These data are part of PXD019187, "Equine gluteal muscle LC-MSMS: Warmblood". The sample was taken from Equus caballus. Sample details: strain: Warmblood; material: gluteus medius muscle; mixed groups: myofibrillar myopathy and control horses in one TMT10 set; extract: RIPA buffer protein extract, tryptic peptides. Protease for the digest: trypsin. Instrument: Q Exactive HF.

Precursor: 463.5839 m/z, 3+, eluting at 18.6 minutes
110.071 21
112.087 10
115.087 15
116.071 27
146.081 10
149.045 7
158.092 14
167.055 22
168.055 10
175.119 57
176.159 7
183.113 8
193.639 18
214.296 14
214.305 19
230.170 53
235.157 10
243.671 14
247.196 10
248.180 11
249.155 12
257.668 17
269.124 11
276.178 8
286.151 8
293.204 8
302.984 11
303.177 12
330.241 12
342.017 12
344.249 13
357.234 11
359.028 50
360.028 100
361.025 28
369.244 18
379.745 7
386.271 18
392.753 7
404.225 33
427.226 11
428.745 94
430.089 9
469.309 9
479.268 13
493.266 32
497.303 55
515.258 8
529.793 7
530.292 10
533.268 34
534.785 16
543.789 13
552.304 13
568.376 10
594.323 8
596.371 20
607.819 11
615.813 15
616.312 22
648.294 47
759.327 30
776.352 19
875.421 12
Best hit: [TMT6plex]-RQVQDETQR (99%)
Molecular formula: C53[13C]4H98N19[15N]O20
Precursor error: -5.2 ppm
Backbone bonds with an ion: 8 of 8
From protein: Plectin (PLEC, A0A9L0RSR0)
Measured neutral mass: 1387.730 Da
Peak labels:
immonium R-NH3: 112.087
y1-NH3: 158.092
y1: 175.119
b1++: 193.639
cleaved tag: 230.170
b2-NH3++: 249.155
b2++: 257.668
y2-NH3: 286.151
y2: 303.177
b1: 386.271
y3: 404.225
b5++: 428.745
b6++: 493.266
b2-NH3: 497.303
y4-H2O: 515.258
y4: 533.268
b7-H2O++: 534.785
b7++: 543.789
b3-NH3: 596.371
b8++: 607.819
y5: 648.294
y6-NH3: 759.327
y6: 776.352
y7: 875.421